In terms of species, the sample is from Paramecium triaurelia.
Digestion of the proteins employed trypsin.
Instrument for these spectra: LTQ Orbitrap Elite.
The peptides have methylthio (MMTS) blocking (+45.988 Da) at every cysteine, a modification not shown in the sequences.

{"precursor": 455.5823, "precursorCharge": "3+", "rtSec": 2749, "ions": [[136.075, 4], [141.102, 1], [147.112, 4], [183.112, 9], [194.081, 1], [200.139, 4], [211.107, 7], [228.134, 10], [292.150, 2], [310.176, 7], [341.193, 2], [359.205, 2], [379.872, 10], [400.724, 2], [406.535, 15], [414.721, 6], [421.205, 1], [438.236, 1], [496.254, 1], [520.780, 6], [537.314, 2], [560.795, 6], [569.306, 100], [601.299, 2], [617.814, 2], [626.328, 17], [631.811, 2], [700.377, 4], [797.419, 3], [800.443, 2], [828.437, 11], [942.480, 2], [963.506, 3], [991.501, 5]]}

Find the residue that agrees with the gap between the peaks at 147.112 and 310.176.
The spacing of 163.064 matches tyrosine (Y), whose residue mass is 163.063.

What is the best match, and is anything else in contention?
LNPSRPVYQYK - high

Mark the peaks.
147.112 [y(1)] | 310.176 [y(2)] | 438.236 [y(3)] | 601.299 [y(4)] | 797.419 [y(6)] | 520.780 [y(8)^2+] | 569.306 [y(9)^2+] | 379.872 [y(9)^3+] | 626.328 [y(10)^2+] | 228.134 [b(2)] | 421.205 [y(3)-NH3] | 560.795 [y(9)-NH3^2+] | 617.814 [y(10)-NH3^2+] | 211.107 [b(2)-NH3] | 200.139 [a(2)] | 341.193 [internal-PSR] | 537.314 [internal-PSRPV] | 700.377 [internal-PSRPVY] | 136.075 [imm. Y]